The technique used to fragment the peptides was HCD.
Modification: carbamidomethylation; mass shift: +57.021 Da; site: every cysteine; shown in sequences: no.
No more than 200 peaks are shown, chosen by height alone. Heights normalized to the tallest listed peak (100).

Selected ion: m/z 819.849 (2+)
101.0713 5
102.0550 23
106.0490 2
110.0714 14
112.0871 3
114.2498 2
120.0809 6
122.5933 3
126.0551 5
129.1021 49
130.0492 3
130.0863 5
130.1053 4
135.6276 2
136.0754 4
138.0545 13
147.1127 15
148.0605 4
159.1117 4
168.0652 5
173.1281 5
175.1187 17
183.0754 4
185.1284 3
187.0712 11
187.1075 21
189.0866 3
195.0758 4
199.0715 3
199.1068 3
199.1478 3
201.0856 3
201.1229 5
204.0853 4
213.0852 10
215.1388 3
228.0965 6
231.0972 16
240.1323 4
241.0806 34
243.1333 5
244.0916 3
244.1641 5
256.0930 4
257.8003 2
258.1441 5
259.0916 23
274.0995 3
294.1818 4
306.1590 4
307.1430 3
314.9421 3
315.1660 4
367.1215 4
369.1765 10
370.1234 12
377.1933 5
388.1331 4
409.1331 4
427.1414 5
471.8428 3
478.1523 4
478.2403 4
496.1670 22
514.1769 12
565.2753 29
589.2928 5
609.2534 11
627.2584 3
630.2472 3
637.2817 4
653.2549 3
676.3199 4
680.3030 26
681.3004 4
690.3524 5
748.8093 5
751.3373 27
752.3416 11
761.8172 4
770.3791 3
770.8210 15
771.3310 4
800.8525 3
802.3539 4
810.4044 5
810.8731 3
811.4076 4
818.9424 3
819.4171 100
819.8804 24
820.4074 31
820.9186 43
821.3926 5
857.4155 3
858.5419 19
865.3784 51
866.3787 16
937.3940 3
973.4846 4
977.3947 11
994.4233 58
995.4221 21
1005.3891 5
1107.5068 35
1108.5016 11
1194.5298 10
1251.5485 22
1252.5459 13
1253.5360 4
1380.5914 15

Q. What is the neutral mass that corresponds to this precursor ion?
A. Mass (neutral) 1637.683 Da, computed as (m/z − 1.00728) × 2.

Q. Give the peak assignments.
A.
y1 +R: 175.12
y2 +M: 306.16
y3 +A: 377.19
y4 +T: 478.24
y5 +S: 565.28
y6 +D: 680.30
y7 +A: 751.34
y8 +N: 865.38
y9 +E: 994.42
y10 +L: 1107.51
y11 +S: 1194.53
y12 +G: 1251.55
y13 +E: 1380.59
b2 +EE: 259.09
b3 +E: 388.13
y9-17: 977.39
b2-18: 241.08
b3-18: 370.12
b4-18: 427.14
b5-18: 514.18
b6-18: 627.26
a1: 102.06
a2: 231.10
int SL-28: 173.13
int EG: 187.07
int ST: 189.09
int SL: 201.12
int LE-28: 215.14
int GSL-18: 240.13
int LE: 243.13
int EN: 244.09
int GSL: 258.14
imm(R-17): 112.09
y6 isotope: 681.30
y7 isotope: 752.34
y8 isotope: 866.38
y9 isotope: 995.42
y10 isotope: 1108.50
y12 isotope: 1252.55

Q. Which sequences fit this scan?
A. EEEGSLENADSTAMR (0.99)

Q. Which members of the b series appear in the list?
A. b2 and b3.

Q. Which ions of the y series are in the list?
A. y1, y2, y3, y4, y5, y6, y7, y8, y9, y10, y11, y12 and y13.

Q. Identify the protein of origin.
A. Huntingtin-interacting protein 1 (HIP1, O00291), residues 740 to 754.

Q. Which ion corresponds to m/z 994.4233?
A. The peak at m/z 994.4233 is assigned to y9, which represents the last 9 residues (ENADSTAMR), charge 1+.